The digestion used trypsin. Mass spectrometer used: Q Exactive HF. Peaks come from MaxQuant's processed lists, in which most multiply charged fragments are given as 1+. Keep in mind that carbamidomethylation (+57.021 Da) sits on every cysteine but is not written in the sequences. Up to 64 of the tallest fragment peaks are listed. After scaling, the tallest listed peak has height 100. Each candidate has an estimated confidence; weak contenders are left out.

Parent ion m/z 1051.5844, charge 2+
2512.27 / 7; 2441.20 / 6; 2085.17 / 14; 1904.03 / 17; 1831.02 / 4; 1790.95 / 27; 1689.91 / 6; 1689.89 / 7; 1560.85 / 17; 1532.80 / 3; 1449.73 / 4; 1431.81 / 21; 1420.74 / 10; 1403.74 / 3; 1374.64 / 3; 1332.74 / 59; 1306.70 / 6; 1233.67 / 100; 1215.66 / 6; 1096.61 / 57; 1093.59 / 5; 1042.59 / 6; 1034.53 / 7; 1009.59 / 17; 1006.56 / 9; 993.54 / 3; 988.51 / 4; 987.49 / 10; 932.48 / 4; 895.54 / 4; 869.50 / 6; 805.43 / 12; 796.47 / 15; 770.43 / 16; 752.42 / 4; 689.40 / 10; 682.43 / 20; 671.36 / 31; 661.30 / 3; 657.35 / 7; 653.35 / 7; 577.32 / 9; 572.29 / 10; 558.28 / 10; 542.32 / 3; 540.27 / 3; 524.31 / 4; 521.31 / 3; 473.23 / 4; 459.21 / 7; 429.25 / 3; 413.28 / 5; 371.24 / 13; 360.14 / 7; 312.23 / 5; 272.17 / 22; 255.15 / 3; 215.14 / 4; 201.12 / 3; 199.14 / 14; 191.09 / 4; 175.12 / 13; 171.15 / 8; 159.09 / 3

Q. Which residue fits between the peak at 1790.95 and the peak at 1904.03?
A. With a residue mass of 113.08, leucine or isoleucine (L/I) matches the gap of 113.08.

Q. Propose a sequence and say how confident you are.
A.
1. VVITEEVVHSNVNPTLVPR - 99%

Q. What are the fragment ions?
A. 171.15 [a2] | 175.12 [y1] | 199.14 [b2] | 215.14 [internal IT] | 255.15 [y2-NH3] | 272.17 [y2] | 312.23 [b3] | 360.14 [internal TEE] | 371.24 [y3] | 413.28 [b4] | 459.21 [internal TEEV] | 473.23 [internal ITEE] | 524.31 [b5-H2O] | 542.32 [b5] | 653.35 [b6-H2O] | 671.36 [b6] | 682.43 [y6] | 752.42 [b7-H2O] | 770.43 [b7] | 796.47 [y7] | 869.50 [b8] | 895.54 [y8] | 993.54 [y18-NH3++] | 1006.56 [b9] | 1009.59 [y9] | 1093.59 [b10] | 1096.61 [y10] | 1215.66 [y11-H2O] | 1233.67 [y11] | 1306.70 [b12] | 1332.74 [y12] | 1420.74 [b13] | 1431.81 [y13] | 1560.85 [y14] | 1689.89 [y15] | 1790.95 [y16] | 1831.02 [b17] | 1904.03 [y17]

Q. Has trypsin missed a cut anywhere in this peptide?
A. Missed sites: 0.

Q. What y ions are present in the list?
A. y1, y2, y3, y6, y7, y8, y9, y10, y11, y12, y13, y14, y15, y16 and y17.

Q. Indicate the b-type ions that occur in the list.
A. b2, b3, b4, b5, b6, b7, b8, b9, b10, b12, b13 and b17.